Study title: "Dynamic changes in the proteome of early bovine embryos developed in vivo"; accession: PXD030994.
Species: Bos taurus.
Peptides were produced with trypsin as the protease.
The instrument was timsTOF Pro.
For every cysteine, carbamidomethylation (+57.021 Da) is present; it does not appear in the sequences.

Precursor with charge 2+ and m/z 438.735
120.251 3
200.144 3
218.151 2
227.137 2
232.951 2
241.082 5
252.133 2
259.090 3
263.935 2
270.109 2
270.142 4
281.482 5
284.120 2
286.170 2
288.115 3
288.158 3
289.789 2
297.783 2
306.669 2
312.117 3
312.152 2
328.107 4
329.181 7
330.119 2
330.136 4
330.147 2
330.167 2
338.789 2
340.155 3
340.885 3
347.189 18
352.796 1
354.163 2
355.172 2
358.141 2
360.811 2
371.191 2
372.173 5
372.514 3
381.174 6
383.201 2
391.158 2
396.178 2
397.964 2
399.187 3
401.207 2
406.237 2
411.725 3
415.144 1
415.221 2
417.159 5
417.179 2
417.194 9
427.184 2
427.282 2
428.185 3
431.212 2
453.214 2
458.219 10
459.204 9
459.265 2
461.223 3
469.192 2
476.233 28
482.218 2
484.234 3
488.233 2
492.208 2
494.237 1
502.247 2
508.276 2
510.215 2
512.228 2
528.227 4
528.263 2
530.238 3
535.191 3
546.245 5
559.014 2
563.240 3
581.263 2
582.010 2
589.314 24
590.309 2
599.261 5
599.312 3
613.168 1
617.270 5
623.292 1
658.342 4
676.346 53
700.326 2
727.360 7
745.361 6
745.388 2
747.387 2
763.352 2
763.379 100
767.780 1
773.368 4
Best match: LSSLEEAK 99%
Formula: C37H65N9O15; Monoisotopic mass: 875.4600 Da; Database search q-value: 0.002; Taxon: Bos taurus; Precursor neutral mass: 875.455 Da
Labelled peaks: 218.151 is y2 | 241.082 is internal EE-H2O | 259.090 is internal EE | 270.142 is b3-H2O | 288.158 is b3 | 329.181 is y3-H2O | 330.167 is y3-NH3 | 347.189 is y3 | 354.163 is internal LEE-H2O | 372.173 is internal LEE | 417.194 is internal SSLE | 458.219 is y4-H2O | 459.204 is y4-NH3 | 476.233 is y4 | 589.314 is y5 | 658.342 is y6-H2O | 676.346 is y6 | 745.361 is y7-H2O | 763.379 is y7